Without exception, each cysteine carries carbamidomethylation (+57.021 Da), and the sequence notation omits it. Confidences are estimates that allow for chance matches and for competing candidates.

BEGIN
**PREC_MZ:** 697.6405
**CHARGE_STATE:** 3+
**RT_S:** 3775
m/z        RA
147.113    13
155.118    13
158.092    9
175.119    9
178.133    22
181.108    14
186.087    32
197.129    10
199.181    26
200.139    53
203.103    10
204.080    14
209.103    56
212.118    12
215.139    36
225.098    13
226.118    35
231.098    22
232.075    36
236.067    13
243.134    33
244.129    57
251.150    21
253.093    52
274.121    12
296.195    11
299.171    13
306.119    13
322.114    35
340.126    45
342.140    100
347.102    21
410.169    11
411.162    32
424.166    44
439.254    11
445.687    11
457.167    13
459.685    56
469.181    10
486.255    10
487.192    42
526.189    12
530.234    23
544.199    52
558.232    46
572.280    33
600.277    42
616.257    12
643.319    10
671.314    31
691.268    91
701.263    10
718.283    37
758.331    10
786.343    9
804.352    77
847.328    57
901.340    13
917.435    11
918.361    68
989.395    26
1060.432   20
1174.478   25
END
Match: ACDKNEEAAANILFSDHAD, 99%
Elemental formula: C86H131N25O34S | Calculated monoisotopic mass: 2089.9011 Da | Explained intensity: 65% | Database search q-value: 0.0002 | From protein: UV excision repair protein RAD23 (RAD23, P32628) | Protein positions: 380-398 | Protein's organism: Saccharomyces cerevisiae
Labelled peaks:
m/z 342.140: y_3
m/z 691.268: y_6
m/z 804.352: y_7
m/z 918.361: b_8
m/z 244.129: internal DK
m/z 847.328: b_7
m/z 209.103: internal HA
m/z 459.685: b_8++
m/z 544.199: y_5
m/z 253.093: internal DH
m/z 340.126: internal SDH
m/z 424.166: b_7++
m/z 487.192: internal FSDH
m/z 718.283: b_6
m/z 232.075: b_2
m/z 322.114: internal SDH-H2O
m/z 411.162: internal SDHA
m/z 186.087: internal AN
m/z 989.395: b_9
m/z 1174.478: b_11
m/z 347.102: b_3
m/z 1060.432: b_10
m/z 181.108: internal HA-CO
m/z 204.080: a_2
m/z 225.098: internal DH-CO
m/z 457.167: y_4
m/z 901.340: b_8-NH3
m/z 299.171: internal ANI
m/z 526.189: y_5-H2O
m/z 917.435: y_8
m/z 786.343: y_7-H2O
m/z 158.092: internal AN-CO

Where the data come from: This sample is of Saccharomyces cerevisiae origin. Sample conditions: medium: YPD. Protein cleavage by trypsin. Recorded on Q Exactive HF.